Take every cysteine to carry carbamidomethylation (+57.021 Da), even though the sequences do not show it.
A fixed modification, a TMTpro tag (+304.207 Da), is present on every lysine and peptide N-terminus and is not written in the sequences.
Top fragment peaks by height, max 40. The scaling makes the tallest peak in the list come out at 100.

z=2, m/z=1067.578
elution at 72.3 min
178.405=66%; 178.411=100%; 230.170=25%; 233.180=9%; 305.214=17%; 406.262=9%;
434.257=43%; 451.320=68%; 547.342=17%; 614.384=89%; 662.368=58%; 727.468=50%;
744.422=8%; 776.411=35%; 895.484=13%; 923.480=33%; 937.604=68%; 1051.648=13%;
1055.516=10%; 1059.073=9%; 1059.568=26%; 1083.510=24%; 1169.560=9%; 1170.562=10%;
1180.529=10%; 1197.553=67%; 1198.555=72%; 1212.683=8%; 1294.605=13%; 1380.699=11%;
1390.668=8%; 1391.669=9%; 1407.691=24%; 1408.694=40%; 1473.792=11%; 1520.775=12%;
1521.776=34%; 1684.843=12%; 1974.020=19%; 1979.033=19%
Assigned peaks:
305.214	whole tag
406.262	a1
434.257	b1
451.320	y1
547.342	b2
614.384	y2
662.368	b3
727.468	y3
776.411	b4
895.484	a5
923.480	b5
937.604	y5
1051.648	y6
1055.516	a6
1059.073	p-NH3 2+
1083.510	b6
1169.560	a7
1170.562	a7 iso1
1180.529	b7-NH3
1197.553	b7
1198.555	b7 iso1
1294.605	b8
1390.668	b9-NH3
1391.669	b9-NH3 iso1
1407.691	b9
1408.694	b9 iso1
1520.775	b10
Best hit: ELDNFCNPIIYK (prob. 99%)
Mods: only the fixed ones
Molecular formula: C85[13C]14H154N18[15N]4O27S
Cleavages seen: 11 of 11
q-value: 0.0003
From protein: Heat shock 70 kDa protein 4L (HSPA4L, O95757)
Residues: 777-788
Protein's organism: Homo sapiens

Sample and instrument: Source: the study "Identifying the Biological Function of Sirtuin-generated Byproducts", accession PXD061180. Source organism: Homo sapiens. Protease for the digest: trypsin. Fragment spectra were generated by HCD and measured on Orbitrap Fusion Lumos.